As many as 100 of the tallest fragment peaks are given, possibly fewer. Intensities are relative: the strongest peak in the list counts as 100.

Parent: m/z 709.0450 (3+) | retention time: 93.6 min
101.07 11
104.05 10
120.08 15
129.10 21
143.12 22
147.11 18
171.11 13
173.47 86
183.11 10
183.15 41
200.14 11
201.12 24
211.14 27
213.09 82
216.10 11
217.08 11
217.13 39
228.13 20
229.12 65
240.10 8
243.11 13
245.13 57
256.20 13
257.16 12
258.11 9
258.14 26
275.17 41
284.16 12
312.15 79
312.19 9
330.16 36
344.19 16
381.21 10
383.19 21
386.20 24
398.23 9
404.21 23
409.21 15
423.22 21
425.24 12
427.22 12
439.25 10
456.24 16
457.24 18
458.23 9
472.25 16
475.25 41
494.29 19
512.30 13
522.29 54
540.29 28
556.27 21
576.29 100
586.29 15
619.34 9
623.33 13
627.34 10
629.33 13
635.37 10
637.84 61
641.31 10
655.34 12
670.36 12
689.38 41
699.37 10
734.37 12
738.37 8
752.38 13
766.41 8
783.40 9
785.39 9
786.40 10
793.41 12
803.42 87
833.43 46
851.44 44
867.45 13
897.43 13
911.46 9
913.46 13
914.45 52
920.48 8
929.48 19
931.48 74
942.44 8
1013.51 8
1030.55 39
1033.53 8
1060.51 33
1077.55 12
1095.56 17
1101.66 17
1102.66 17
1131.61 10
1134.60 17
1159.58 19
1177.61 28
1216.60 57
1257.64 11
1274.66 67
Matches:
1. LDTPLPDVPFVQNLTAEQK [99%]
Modified residues: none | Molecular formula: C96H153N23O31 | Precursor mass error: +1.4 ppm | Intensity explained: 72% | Protein match: Cytochrome c oxidase subunit 4 (H4Q32_020057, A0ABQ8LGK2) | Residues: 47-65 | Species: Labeo rohita | Observed mass: 2124.113 Da | Residues the ladder does not order: L1-D2, P6-D7
Peak annotations: [(576.29, "y5"), (803.42, "y7"), (213.09, "internal-PD"), (312.15, "b3-H2O"), (931.48, "y8"), (1274.66, "y11"), (229.12, "b2"), (637.84, "y11++"), (245.13, "internal-PF"), (522.29, "b5-H2O"), (914.45, "y8-NH3"), (833.43, "b8-H2O"), (851.44, "b8"), (689.38, "y6"), (183.15, "internal-PL-CO"), (475.25, "y4"), (275.17, "y2"), (1030.55, "y9"), (217.13, "internal-PF-CO"), (330.16, "b3"), (1177.61, "y10"), (211.14, "internal-PL"), (258.14, "y2-NH3"), (386.20, "y3-H2O"), (201.12, "a2"), (404.21, "y3"), (129.10, "y1-H2O"), (423.22, "internal-PLPD"), (556.27, "internal-PDVPF"), (228.13, "internal-VQ"), (147.11, "y1"), (457.24, "y4-H2O"), (1095.56, "b10"), (472.25, "internal-PFVQ"), (344.19, "internal-VPF"), (409.21, "b4-H2O"), (120.08, "immonium F"), (586.29, "internal-PFVQN"), (752.38, "b7"), (243.11, "internal-QN"), (913.46, "y8-H2O"), (629.33, "y11-NH3++"), (257.16, "y2-H2O"), (427.22, "b4"), (793.41, "y14++"), (1077.55, "b10-H2O"), (734.37, "b7-H2O"), (425.24, "internal-LPDV"), (655.34, "internal-PDVPFV"), (101.07, "immonium Q"), (217.08, "internal-DT"), (1257.64, "y11-NH3"), (200.14, "internal-VQ-CO"), (786.40, "y7-NH3"), (619.34, "b6-H2O"), (312.19, "internal-TPL"), (258.11, "internal-EQ"), (240.10, "internal-EQ-H2O")]
Further peaks fit a co-eluting peptide: RLWDLSASMVGLA, 2+, precursor 709.88. Ions: b8 929.48, b9 1060.51, b10 1159.58, b11 1216.60

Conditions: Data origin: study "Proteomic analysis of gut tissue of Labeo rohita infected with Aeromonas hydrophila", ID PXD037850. The sample was prepared from Labeo rohita. The sample: material: intestine tissue; treatment: vehicle (PBS injection); time: 48 hours post infection. Enzyme used for proteolysis: trypsin. MS2 spectra: HCD, acquired on Orbitrap Fusion.